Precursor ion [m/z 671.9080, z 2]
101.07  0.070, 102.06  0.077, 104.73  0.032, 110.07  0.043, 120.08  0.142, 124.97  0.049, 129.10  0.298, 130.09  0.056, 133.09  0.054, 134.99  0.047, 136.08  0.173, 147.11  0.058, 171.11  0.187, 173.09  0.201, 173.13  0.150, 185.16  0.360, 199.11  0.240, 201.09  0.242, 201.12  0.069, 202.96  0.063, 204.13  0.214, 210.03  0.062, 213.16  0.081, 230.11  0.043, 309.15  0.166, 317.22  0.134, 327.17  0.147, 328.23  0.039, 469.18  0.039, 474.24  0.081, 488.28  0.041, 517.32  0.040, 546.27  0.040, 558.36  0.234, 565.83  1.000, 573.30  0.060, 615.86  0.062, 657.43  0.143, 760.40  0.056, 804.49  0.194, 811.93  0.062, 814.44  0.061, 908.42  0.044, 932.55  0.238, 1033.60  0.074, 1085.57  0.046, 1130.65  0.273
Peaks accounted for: 147.11 -> y1 +K | 204.13 -> y2 +G | 317.22 -> y3 +I | 558.36 -> y6 +GAI | 657.43 -> y7 +V | 804.49 -> y8 +F | 932.55 -> y9 +Q | 1033.60 -> y10 +T | 1130.65 -> y11 +P | 565.83 -> y11++ | 213.16 -> b2 +LV | 129.10 -> y1-H2O | 130.09 -> y1-NH3 | 185.16 -> a2 | 171.11 -> IG internal | 199.11 -> PT internal | 230.11 -> TQ internal | 309.15 -> PTQ-H2O internal | 327.17 -> PTQ internal | 474.24 -> PTQF internal | 573.30 -> PTQFV internal | 101.07 -> imm(Q) | 120.08 -> imm(F)
Best hit: LVPTQFVGAIIGK
Reliability: 99%
Modifications: none; Chemical formula: C64H107N15O16; Calculated mass: 1341.8020 Da; Precursor error: -0.4 ppm; Order not shown by the fragments: L1-V2, G8-I10

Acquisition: organism=Homo sapiens. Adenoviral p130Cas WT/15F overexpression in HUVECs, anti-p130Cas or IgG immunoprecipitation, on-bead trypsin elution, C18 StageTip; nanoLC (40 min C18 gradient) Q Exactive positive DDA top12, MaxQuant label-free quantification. Conditions of this sample: strain: HUVEC; material: endothelial cell lysate immunoprecipitate; genotype: p130Cas 15F mutant overexpression; treatment: untreated; time: 0 min; extract: p130Cas IP; method: nanoLC-MS/MS Q Exactive, label-free DDA. Fragmentation was done with HCD.